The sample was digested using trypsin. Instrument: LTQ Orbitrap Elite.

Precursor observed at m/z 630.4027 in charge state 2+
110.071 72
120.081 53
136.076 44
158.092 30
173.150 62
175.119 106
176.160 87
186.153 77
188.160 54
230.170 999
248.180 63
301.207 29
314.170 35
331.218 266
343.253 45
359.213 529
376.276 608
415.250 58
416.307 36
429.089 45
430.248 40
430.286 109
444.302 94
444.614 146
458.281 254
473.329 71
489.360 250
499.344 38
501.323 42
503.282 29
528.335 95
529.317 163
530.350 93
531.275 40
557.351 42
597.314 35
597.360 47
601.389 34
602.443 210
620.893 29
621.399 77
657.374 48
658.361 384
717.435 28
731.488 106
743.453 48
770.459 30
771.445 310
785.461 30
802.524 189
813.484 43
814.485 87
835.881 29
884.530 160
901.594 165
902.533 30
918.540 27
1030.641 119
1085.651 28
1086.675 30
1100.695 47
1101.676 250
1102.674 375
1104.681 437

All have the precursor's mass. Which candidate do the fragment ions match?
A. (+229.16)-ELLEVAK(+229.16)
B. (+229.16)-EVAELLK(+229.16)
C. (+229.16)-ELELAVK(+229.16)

(+229.16)-EVAELLK(+229.16) (B).

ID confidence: 99%
Annotated peaks: 230.170 -> intact tag, 314.170 -> int. AEL, 331.218 -> a1, 359.213 -> b1, 376.276 -> y1, 430.286 -> a2, 458.281 -> b2, 489.360 -> y2, 501.323 -> a3, 529.317 -> b3, 602.443 -> y3, 621.399 -> precursor-H2O++, 658.361 -> b4, 731.488 -> y4, 743.453 -> a5, 771.445 -> b5, 802.524 -> y5, 884.530 -> b6, 901.594 -> y6